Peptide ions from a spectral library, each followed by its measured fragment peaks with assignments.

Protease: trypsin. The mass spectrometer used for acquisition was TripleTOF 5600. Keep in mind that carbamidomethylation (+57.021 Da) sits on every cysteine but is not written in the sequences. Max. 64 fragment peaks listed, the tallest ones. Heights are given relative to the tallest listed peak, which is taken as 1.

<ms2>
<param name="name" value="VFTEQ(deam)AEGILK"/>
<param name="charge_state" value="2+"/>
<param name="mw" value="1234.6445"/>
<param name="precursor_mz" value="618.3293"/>
<mz>120.081 121.089 129.103 130.054 147.114 201.092 203.109 213.089 219.150 231.096 245.111 247.145 258.108 260.200 300.153 324.153 330.130 342.168 343.200 348.189 360.140 371.194 430.303 459.214 472.247 484.064 486.256 495.258 549.804 559.339 559.799 600.286 600.330 630.377 631.399 702.340 712.305 713.325 724.391 730.315 741.407 759.422 793.394 806.349 843.417 870.494 871.466 877.399 888.471 971.486 976.472 989.516 999.476 999.541 1000.511 1054.467 1089.552 1095.490 1118.600 1136.581 1217.635 1235.656</mz>
<int>0.32 0.03 0.05 0.03 0.06 0.03 0.05 0.04 0.36 0.06 0.08 0.28 0.07 0.13 0.04 0.10 0.05 0.04 0.04 0.05 0.07 0.04 0.14 0.04 0.04 0.03 0.04 0.03 0.03 0.07 0.03 0.06 0.05 0.13 0.04 0.03 0.03 0.02 0.01 0.03 0.04 0.29 0.01 0.01 0.01 0.01 0.03 0.01 0.22 0.04 0.05 1.00 0.03 0.01 0.02 0.01 0.01 0.01 0.01 0.10 0.30 0.56</int>
<ann>"F immonium" "" "y1-H2O" "" "y1" "" "" "TE-H2O internal" "a2" "TE internal" "" "b2" "AEG internal" "y2" "EGI internal" "" "EQ(deam)A internal" "" "" "b3" "TEQ(deam) internal" "AEGI internal" "y4" "" "" "" "y9-H2O++" "y9++" "" "y5" "y10-H2O++" "" "" "y6" "" "" "" "" "" "" "y7-H2O" "y7" "" "b7" "" "" "" "" "y8" "y9-H2O" "b9" "y9" "" "" "" "" "b10" "" "" "y10" "" "p"</ann>
</ms2>
Certainty: 0.99

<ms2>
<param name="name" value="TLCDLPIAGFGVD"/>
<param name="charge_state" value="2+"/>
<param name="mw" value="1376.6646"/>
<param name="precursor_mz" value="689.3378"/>
<mz>120.080 133.095 157.103 183.143 187.147 197.126 214.082 215.139 223.069 233.117 244.096 262.121 276.066 290.135 333.153 333.194 344.188 361.181 389.149 405.241 407.216 423.252 432.228 437.199 441.267 463.173 471.243 490.196 543.265 565.264 566.242 573.286 575.275 585.270 586.248 595.249 603.291 604.260 624.271 671.308 671.379 757.393 761.462 771.383 775.398 791.335 795.412 813.427 828.398 856.490 884.443 923.471 936.420 941.479 975.476 1088.538 1089.515 1099.495 1127.565 1145.556 1146.591 1244.633 1265.550 1323.585</mz>
<int>0.31 0.06 0.06 0.06 0.17 0.06 0.08 0.12 0.08 0.08 0.08 0.19 0.31 0.15 0.15 0.11 0.10 0.16 0.15 0.10 0.10 0.13 0.19 0.12 0.17 0.10 0.17 0.21 0.12 0.38 0.15 0.29 0.13 0.25 0.10 0.17 0.58 0.15 0.24 0.30 0.17 0.08 0.10 0.11 1.00 0.10 0.10 0.32 0.06 0.06 0.29 0.06 0.06 0.33 0.08 0.23 0.04 0.04 0.08 0.31 0.12 0.15 0.21 0.17</int>
<ann>"F immonium" "" "" "" "a2" "b2-H2O" "" "b2" "" "y2" "" "" "CD internal" "y3" "AGFG internal" "" "" "" "LCD internal" "" "" "" "" "y4" "" "" "" "b4" "" "y6" "" "" "" "b5-H2O" "" "" "b5" "" "" "" "" "y8-H2O" "" "" "y8" "" "b7-H2O" "b7" "" "" "b8" "b9-H2O" "" "b9" "" "b10" "" "" "b11-H2O" "b11" "" "b12" "" ""</ann>
</ms2>
Certainty: 0.99

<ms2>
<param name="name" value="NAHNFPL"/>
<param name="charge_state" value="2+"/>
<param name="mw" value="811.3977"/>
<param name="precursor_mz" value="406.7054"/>
<mz>110.072 120.084 141.068 165.060 191.090 192.078 218.143 219.087 229.151 230.164 244.113 252.113 279.152 288.109 322.144 323.147 333.145 392.169 402.148 420.161 437.192 480.198 498.207 521.231 556.274 584.257 682.274</mz>
<int>0.92 0.43 0.25 0.17 0.17 0.17 0.17 0.33 0.33 0.25 0.25 0.58 0.25 0.33 0.70 0.76 0.33 0.25 0.33 0.33 0.75 0.25 0.25 0.25 0.50 1.00 0.09</int>
<ann>"H immonium" "F immonium" "" "" "" "" "" "" "y2" "" "" "" "" "" "" "b3" "" "" "" "b4-NH3" "b4" "" "" "" "" "b5" ""</ann>
</ms2>
Certainty: 0.85